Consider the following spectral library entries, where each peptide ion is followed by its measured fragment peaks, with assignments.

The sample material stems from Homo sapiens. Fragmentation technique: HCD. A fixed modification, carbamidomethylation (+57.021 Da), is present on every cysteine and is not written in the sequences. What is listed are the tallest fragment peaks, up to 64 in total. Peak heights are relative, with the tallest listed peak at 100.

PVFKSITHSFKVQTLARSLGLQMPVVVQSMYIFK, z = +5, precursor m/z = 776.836
120.082:11 = imm(F)
129.103:33 = y1-H2O
130.087:10 = y1-NH3
136.077:19 = imm(Y)
147.114:12 = y1
169.135:100 = a2
171.114:8 = internal LG
171.150:12
173.129:7
197.130:85 = b2
219.081:7 = internal SM
228.136:12 = b4-NH3++
249.162:9
276.172:35 = y2-H2O
294.183:46 = y2
296.199:28 = internal PVV
299.174:8 = internal GLQ
328.171:18 = internal MPV
344.200:17 = b3
382.146:24 = internal SMY
407.269:18 = y3
465.183:10
472.295:14 = b4
492.194:8
493.180:15
495.232:8 = internal SMYI
523.318:8
559.325:9 = b5
570.331:24 = y4
610.605:9
672.406:8 = b6
686.397:12 = b12++
701.374:21 = y5
726.429:13
733.421:13 = b20+++
750.431:8 = b13++
771.122:13 = b21+++
771.453:25 = b21+++ isotope
788.406:69 = y6
801.441:10
813.805:40 = b22+++
857.491:17 = b15++
898.456:12 = y7-H2O
899.438:40 = y7-NH3
910.517:9 = b8
916.465:44 = y7
940.565:17
984.556:10
997.547:7 = b9
1015.534:62 = y8
1058.120:8
1068.626:16
1071.625:10
1099.626:13 = b20++
1114.603:46 = y9
1122.151:11
1156.173:16 = b21++
1167.692:13
1220.216:25 = b22++
1285.735:15 = b23++
1286.218:20
1310.714:14 = y11
1311.735:8
1312.739:8
Confidence: 99%

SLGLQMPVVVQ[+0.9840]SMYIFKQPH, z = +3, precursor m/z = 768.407
110.072:13 = imm(H)
120.082:10 = imm(F)
128.108:5
129.103:7
133.087:4
136.077:7 = imm(Y)
143.119:23 = internal LG-CO
156.078:21 = y1
167.083:5
169.135:25 = internal PV-CO
171.114:20 = internal LG
171.150:4 = internal VV-CO
173.130:100 = a2
175.120:5
184.109:4
197.130:29 = internal PV
199.146:4 = internal VV
201.125:37 = b2
208.111:5
215.140:4
223.109:7
235.121:39 = y2-H2O
240.136:6 = b3-H2O
241.192:6
242.151:6 = internal LQ
253.131:35 = y2
258.146:53 = b3
269.187:4
276.172:6 = internal FK
296.163:4
296.198:26 = internal PVV
299.174:14 = internal GLQ
300.155:11
308.200:5
328.170:8 = internal MPV
343.236:11 = a4
353.222:5 = b4-H2O
363.180:7 = y3-H2O
364.164:12 = y3-NH3
367.275:5
371.234:5 = b4
381.192:4 = y3
395.269:8 = internal PVVV
404.232:4 = internal FKQ
427.239:4 = internal MPVV
439.204:6
509.287:9 = y4
517.319:6 = internal IFKQ
524.314:7 = internal PVVVQ[+0.9840]
538.270:6
656.356:18 = y5
662.371:4
680.383:7
724.383:4
739.385:4 = y12++
837.446:8 = y14++
898.451:6
905.445:4
932.501:8 = y7
1009.490:4
1027.502:4
1126.570:5
1150.582:7 = y9
1279.625:5 = y10
Confidence: 99%

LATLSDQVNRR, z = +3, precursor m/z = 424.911
110.073:3
120.083:6
122.083:2
129.104:16
130.088:3
136.078:7
141.068:2
147.115:9
157.124:2
157.136:28 = a2
175.121:10 = y1
183.115:2 = internal LS-H2O
185.095:1
185.117:2
185.131:16 = b2
187.146:13 = internal TL-CO
197.132:3 = internal TL-H2O
200.141:2
201.126:6 = internal LS
209.080:3
213.090:2
215.141:6 = internal TL
216.100:2
230.116:2
239.092:2
239.164:2
240.171:2
244.168:2
253.143:12
268.169:3 = b3-H2O
271.152:1
286.181:2 = b3
322.192:2
336.702:32 = y5++
343.519:2
381.217:2
393.753:2
394.215:3 = y6++
404.558:3
418.888:2
419.226:2
428.237:2 = y3-NH3
437.732:23 = y7++
438.743:3
494.277:21 = y8++
522.790:6
527.311:2 = y4-NH3
535.796:2 = y9-H2O++
536.295:3
536.781:3
544.801:100 = y9++
549.791:9
561.288:2
571.316:26 = y10-H2O++
580.320:58 = y10++
586.319:2
619.361:3
656.376:2
659.385:2
700.345:2
701.360:2
718.367:2
770.398:2 = y6-NH3
857.440:11 = y7-NH3
Confidence: 90%

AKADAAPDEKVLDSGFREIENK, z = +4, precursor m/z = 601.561
183.113:12 = b2-NH3
187.072:31 = internal AD
200.139:39 = b2
213.087:17 = internal PD
226.119:17
228.134:16
240.134:18 = internal AAP
244.130:10 = y2-NH3
253.166:7 = b3-H2O
258.108:73 = internal ADA
261.156:43 = y2
271.177:11 = b3
301.150:8
329.146:20 = internal ADAA
342.130:16 = internal PDE
386.204:12 = b4
457.243:15 = b5
470.227:19 = internal PDEK
512.279:9 = y13+++
528.278:25 = b6
540.278:67 = y9++
549.290:32
555.295:16 = y14+++
569.293:11 = internal PDEKV
579.546:6
583.802:14 = y21++++
584.048:14 = y21++++ isotope
597.792:19 = y10++
619.983:7
625.987:77 = y16+++
649.666:26 = y17+++
654.333:59 = y11++
669.320:9
673.346:18 = y18+++
691.350:7
703.868:61 = y12++
711.688:16 = y19+++
735.367:45 = y20+++
740.357:29 = b8
767.913:15 = y13++
797.405:17
798.387:9
808.402:12 = b16++
819.400:12
823.426:6 = y14-H2O++
832.436:19 = y14++
865.428:10
865.913:9
869.398:13 = b9
889.949:13 = y15++
929.479:9 = y16-H2O++
929.964:19 = y16-NH3++
933.448:6
934.430:11
938.476:100 = y16++
972.467:9
973.991:14 = y17++
1009.516:11 = y18++
1047.516:11
1079.546:17 = y9
1177.551:6 = y10-NH3
1194.575:12 = y10
1307.659:18 = y11
1406.720:6 = y12
Confidence: 99%

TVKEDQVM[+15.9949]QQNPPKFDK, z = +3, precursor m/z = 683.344
120.080:15 = imm(F)
127.086:9
129.065:9
129.102:97 = y1-H2O
130.086:17 = y1-NH3
136.075:20
147.112:30 = y1
155.081:6
173.128:78 = a2
175.118:21
183.149:6
197.128:6
200.102:5
201.123:30 = b2
212.102:9 = internal NP
226.118:7
226.154:12 = internal PK
234.144:6
240.097:12
240.133:11 = internal KE-H2O
244.092:7 = internal DQ
244.128:6 = y2-H2O
258.143:8 = internal KE
262.139:14 = y2
276.100:8 = internal M[+15.9949]Q
307.142:13
323.206:21 = internal PPK
351.176:6 = b6++
366.207:12 = y6++
373.171:6 = internal KED
394.175:6
409.206:17 = y3
442.302:6
458.261:10 = b4
481.205:18
488.250:8 = internal PKFD
501.229:10 = internal KEDQ
573.283:7 = b5
585.300:15 = internal PPKFD
600.297:22
603.312:12
616.344:6 = y5-H2O
618.854:23
634.353:28 = y5
640.396:8
650.852:30
661.363:11
674.363:8
701.343:21 = b6
713.398:6 = y6-H2O
731.405:100 = y6
747.337:6
782.405:6 = b7-H2O
783.395:7
800.412:15 = b7
828.427:10 = y7-NH3
845.448:25 = y7
883.439:8
892.454:10 = y15-CH4SO++
924.455:6 = y15++
947.447:7 = b8
956.484:9 = y8-NH3
1084.538:8 = y9-NH3
1184.611:6
Confidence: 99%

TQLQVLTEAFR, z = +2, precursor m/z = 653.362
101.071:6 = imm(Q)
110.072:14
119.082:34
120.081:10 = imm(F)
129.102:8
130.086:5
133.086:11
136.076:7
147.113:11
157.133:8
163.112:7
168.138:4
170.117:4
173.128:5
175.119:9 = y1
186.088:5
187.071:4
195.076:20
196.133:5
197.129:4
198.087:5
199.180:17
201.123:4
210.133:5
212.103:8 = b2-H2O
213.086:4 = b2-NH3
216.098:5
227.175:5
230.113:100 = b2
239.114:5
242.150:14 = internal QL
244.165:4
251.150:6
263.140:4
322.190:5 = y2
324.676:4
325.185:5 = b3-H2O
341.147:7
341.218:6 = internal LQV
343.197:17 = b3
353.183:4
366.228:7
368.240:5
393.225:9 = y3
454.231:5 = b4-NH3
465.281:5
466.240:4
471.256:7 = b4
522.264:8 = y4
570.325:5 = b5
623.315:32 = y5
648.358:6
689.369:4
719.402:4
728.297:5
736.398:52 = y6
835.467:44 = y7
851.475:5
946.504:7 = y8-NH3
963.526:37 = y8
966.400:4
977.488:4
1076.610:52 = y9
1192.572:4
Confidence: 99%